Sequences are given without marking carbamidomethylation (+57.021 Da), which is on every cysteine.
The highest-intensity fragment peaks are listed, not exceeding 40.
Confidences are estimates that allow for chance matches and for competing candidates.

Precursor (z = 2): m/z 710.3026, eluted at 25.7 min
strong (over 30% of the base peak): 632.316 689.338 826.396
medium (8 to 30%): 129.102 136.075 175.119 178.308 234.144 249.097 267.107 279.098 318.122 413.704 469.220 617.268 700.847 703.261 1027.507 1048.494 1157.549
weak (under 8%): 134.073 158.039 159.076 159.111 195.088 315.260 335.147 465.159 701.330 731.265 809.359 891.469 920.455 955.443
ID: ADYDEHGPSICR, 0.99
PTMs: only the fixed ones
Molecular formula: C58H86N18O22S
Intensity explained: 72%
Bond coverage: 7 of 11
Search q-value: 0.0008
Residues whose order the peaks leave open: A1-D2, Y3-D4, P8-I10
Identified fragments:
175.119,y1
335.147,y2
632.316,y5
689.338,y6
826.396,y7
413.704,y7++
955.443,y8
617.268,y10++
465.159,b4
731.265,b6
318.122,y2-NH3
469.220,y8-H2O++
159.076,a2
195.088,internal-HG
249.097,internal-EH-H2O
267.107,internal-EH
279.098,internal-DY
136.075,imm(Y)

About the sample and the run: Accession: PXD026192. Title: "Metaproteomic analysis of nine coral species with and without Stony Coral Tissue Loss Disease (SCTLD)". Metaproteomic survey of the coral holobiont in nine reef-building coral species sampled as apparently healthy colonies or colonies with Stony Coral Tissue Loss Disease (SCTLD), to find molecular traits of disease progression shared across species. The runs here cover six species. Protease: trypsin. The mass spectrometer used for acquisition was Orbitrap Fusion Lumos.